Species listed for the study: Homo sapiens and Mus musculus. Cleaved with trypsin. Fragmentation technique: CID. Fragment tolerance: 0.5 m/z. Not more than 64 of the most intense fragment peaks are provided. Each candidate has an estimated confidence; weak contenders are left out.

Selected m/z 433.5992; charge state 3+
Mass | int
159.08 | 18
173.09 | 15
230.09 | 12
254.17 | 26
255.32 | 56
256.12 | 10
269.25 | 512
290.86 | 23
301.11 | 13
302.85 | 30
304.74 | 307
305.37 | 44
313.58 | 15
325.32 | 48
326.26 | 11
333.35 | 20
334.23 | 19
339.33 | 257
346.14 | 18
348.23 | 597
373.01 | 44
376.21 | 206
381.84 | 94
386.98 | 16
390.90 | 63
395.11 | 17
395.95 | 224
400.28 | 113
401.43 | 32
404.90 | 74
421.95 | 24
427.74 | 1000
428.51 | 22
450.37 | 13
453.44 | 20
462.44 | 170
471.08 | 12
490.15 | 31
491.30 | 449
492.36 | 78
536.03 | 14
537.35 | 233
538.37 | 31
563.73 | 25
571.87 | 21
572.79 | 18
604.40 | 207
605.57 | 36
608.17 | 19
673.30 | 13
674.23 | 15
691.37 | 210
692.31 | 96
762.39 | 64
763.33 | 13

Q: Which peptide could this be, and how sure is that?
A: [TMT6plex]-AVHASLDK[TMT6plex] (prob. 0.99)

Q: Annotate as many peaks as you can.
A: y1 at 376.21 | y2 at 491.30 | y3 at 604.40 | y3++ at 302.85 | y4 at 691.37 | y5 at 762.39 | y5++ at 381.84 | b2 at 400.28 | b3 at 537.35 | b3++ at 269.25 | b4++ at 304.74 | b5++ at 348.23 | b6++ at 404.90 | b7++ at 462.44 | b5-H2O++ at 339.33 | b6-H2O++ at 395.95 | prec-H2O+++ at 427.74 | b2 M+1 at 401.43 | y2 M+1 at 492.36 | b3 M+1 at 538.37 | y3 M+1 at 605.57 | y4 M+1 at 692.31 | y5 M+1 at 763.33

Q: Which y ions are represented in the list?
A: y1, y2, y3, y4 and y5.

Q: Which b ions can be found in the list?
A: b2, b3, b4, b5, b6 and b7.

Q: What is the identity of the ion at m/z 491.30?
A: The m/z 491.30 peak is y2, meaning the last 2 residues (DK), charge 1+.

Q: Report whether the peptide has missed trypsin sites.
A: There are none.